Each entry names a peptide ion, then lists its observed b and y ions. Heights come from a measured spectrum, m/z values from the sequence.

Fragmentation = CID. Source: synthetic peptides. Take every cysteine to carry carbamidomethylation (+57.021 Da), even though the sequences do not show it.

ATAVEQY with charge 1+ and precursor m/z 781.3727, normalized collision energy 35
244.13 2 b3
310.14 15 y2
343.20 14 b4
439.18 21 y3
472.24 36 b5
538.25 13 y4
600.30 100 b6
609.29 19 y5

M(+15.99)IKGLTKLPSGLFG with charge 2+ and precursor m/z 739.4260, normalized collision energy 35
223.11 4 y2
261.13 12 b2
389.22 7 b3
393.21 2 y4
394.74 2 b7^2
409.74 1 y8^2
446.24 6 b4
451.28 2 b8^2
460.27 2 y9^2
480.25 4 y5
499.81 4 b9^2
543.32 4 b10^2
545.32 2 y11^2
559.33 26 b5
571.83 19 b11^2
577.30 91 y6
609.37 58 y12^2
628.38 81 b12^2
660.37 27 b6
665.91 17 y13^2
690.38 37 y7
701.91 100 b13^2
788.47 19 b7
818.48 19 y8
901.55 65 b8
919.52 41 y9
998.61 3 b9
1032.61 12 y10
1085.64 3 b10
1089.63 84 y11
1142.66 14 b11
1217.73 22 y12
1255.74 7 b12

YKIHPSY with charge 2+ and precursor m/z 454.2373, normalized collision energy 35
182.08 6 y1
252.12 1 y4^2
269.11 8 y2
292.17 17 b2
363.70 19 b6^2
366.17 100 y3
372.71 8 y6^2
405.25 9 b3
503.22 7 y4
542.31 94 b4
616.31 39 y5
639.36 3 b5
726.39 9 b6
744.40 7 y6

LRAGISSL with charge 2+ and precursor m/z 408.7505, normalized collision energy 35
132.10 19 y1
199.63 15 b4^2
219.13 60 y2
256.17 4 b5^2
270.19 48 b2
299.69 6 b6^2
306.17 60 y3
341.23 55 b3
343.20 30 b7^2
352.21 11 y7^2
398.25 20 b4
419.25 6 y4
476.27 8 y5
511.34 100 b5
547.31 42 y6
598.37 73 b6
685.40 87 b7
703.41 14 y7

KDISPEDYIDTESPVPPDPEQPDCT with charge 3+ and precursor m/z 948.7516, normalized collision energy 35
357.21 2 b3
444.25 4 b4
474.72 2 b8^2
492.18 11 y4
531.26 3 b9^2
588.77 2 b10^2
620.23 2 y5
639.30 4 b11^2
670.34 6 b6
703.82 7 b12^2
747.34 6 b13^2
749.28 2 y6
785.37 7 b7
795.86 4 b14^2
845.40 63 b15^2
846.33 59 y7
893.92 11 b16^2
961.36 1 y8
999.96 16 b18^2
1048.49 4 b19^2
1058.41 4 y9
1061.52 14 b9
1113.01 5 b20^2
1155.46 100 y10
1176.54 26 b10
1225.57 3 b22^2
1277.59 5 b11
1283.08 5 b23^2
1351.58 4 y12
1363.09 2 b24^2
1406.63 3 b12
1438.62 5 y13
1493.66 3 b13
1567.66 2 y14
1668.71 2 y15
1689.79 3 b15
1783.73 3 y16

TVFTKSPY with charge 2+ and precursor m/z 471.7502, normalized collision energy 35
182.08 54 y1
201.12 31 b2
279.13 2 y2
348.19 5 b3
366.17 4 y3
371.69 14 y6^2
381.21 7 b7^2
421.23 2 y7^2
449.24 6 b4
494.26 2 y4
595.31 6 y5
664.37 2 b6
742.38 100 y6
761.42 45 b7

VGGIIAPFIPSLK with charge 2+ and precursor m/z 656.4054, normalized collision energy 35
214.12 3 b3
327.20 17 b4
401.25 1 y7^2
440.29 21 b5
444.28 33 y4
493.31 2 y9^2
511.32 44 b6
557.37 2 y5
578.36 1 y11^2
704.43 1 y6
755.45 3 b8
801.49 100 y7
868.53 26 b9
872.52 65 y8
985.61 56 y9
1165.70 1 b12